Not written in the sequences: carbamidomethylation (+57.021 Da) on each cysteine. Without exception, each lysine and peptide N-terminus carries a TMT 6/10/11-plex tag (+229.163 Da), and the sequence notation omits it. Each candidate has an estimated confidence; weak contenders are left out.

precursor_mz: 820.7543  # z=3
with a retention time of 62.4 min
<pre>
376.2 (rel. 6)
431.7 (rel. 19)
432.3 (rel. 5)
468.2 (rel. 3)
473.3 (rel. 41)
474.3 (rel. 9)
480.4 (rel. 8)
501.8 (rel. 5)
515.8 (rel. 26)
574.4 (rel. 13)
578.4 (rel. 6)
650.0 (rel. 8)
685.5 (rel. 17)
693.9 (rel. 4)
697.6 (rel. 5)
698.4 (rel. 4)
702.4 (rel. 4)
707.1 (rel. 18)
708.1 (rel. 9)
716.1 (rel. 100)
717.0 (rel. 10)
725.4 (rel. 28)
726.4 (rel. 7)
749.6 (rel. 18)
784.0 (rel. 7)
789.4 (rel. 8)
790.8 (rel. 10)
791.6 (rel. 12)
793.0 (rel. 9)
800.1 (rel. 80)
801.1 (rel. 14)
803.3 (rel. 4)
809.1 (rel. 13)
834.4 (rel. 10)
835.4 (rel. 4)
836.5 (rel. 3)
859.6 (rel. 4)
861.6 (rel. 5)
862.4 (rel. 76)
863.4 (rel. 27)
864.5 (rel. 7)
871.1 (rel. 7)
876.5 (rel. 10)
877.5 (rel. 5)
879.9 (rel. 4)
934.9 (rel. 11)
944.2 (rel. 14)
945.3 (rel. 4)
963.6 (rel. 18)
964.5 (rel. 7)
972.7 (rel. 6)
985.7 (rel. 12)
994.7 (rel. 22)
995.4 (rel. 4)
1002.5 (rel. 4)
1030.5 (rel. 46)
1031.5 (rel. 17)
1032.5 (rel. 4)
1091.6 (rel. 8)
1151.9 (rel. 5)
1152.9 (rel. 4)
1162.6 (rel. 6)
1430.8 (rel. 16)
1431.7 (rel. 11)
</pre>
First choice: SSSSFHPAPGNAQSSSQTPK - 99%
PTMs: only the fixed ones
Elemental formula: C99[13C]8H168N28[15N]2O36
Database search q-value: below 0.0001
Protein: Interleukin-4 receptor subunit alpha (IL4R, P24394)
Observed mass: 2459.241 Da
Stretches of unproven order: S1-S4, P9-N11, P19-K20
Fragment ions:
<pre>
376.2 (rel. 6) [?]
431.7 (rel. 19) [b6++]
432.3 (rel. 5) [?]
468.2 (rel. 3) [?]
473.3 (rel. 41) [y2]
474.3 (rel. 9) [y2 iso1]
480.4 (rel. 8) [b7++]
501.8 (rel. 5) [?]
515.8 (rel. 26) [b8++]
574.4 (rel. 13) [y3]
578.4 (rel. 6) [b4]
650.0 (rel. 8) [b11++]
685.5 (rel. 17) [b12++]
693.9 (rel. 4) [?]
697.6 (rel. 5) [?]
698.4 (rel. 4) [?]
702.4 (rel. 4) [y4]
707.1 (rel. 18) [?]
708.1 (rel. 9) [?]
716.1 (rel. 100) [y12++]
717.0 (rel. 10) [?]
725.4 (rel. 28) [b5]
726.4 (rel. 7) [b5 iso1]
749.6 (rel. 18) [b13++]
784.0 (rel. 7) [b14-H2O++]
789.4 (rel. 8) [y5]
790.8 (rel. 10) [?]
791.6 (rel. 12) [?]
793.0 (rel. 9) [b14++]
800.1 (rel. 80) [y14++]
801.1 (rel. 14) [?]
803.3 (rel. 4) [?]
809.1 (rel. 13) [?]
834.4 (rel. 10) [a6]
835.4 (rel. 4) [?]
836.5 (rel. 3) [?]
859.6 (rel. 4) [?]
861.6 (rel. 5) [?]
862.4 (rel. 76) [b6]
863.4 (rel. 27) [b6 iso1]
864.5 (rel. 7) [?]
871.1 (rel. 7) [?]
876.5 (rel. 10) [y6]
877.5 (rel. 5) [y6 iso1]
879.9 (rel. 4) [b16++]
934.9 (rel. 11) [b17-H2O++]
944.2 (rel. 14) [b17++]
945.3 (rel. 4) [?]
963.6 (rel. 18) [y7]
964.5 (rel. 7) [y7 iso1]
972.7 (rel. 6) [?]
985.7 (rel. 12) [y17++ or b18-H2O++]
994.7 (rel. 22) [b18++]
995.4 (rel. 4) [?]
1002.5 (rel. 4) [?]
1030.5 (rel. 46) [b8]
1031.5 (rel. 17) [b8 iso1]
1032.5 (rel. 4) [?]
1091.6 (rel. 8) [y8]
1151.9 (rel. 5) [?]
1152.9 (rel. 4) [?]
1162.6 (rel. 6) [y9]
1430.8 (rel. 16) [y12]
1431.7 (rel. 11) [y12 iso1]
</pre>

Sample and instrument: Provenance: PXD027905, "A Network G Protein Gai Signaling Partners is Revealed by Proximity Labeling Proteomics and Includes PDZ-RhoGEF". The sample under study is from Homo sapiens. The proteins were cleaved with trypsin. Spectra from Orbitrap Fusion, fragmentation method CID. Fragment m/z values are accurate only to about 0.5.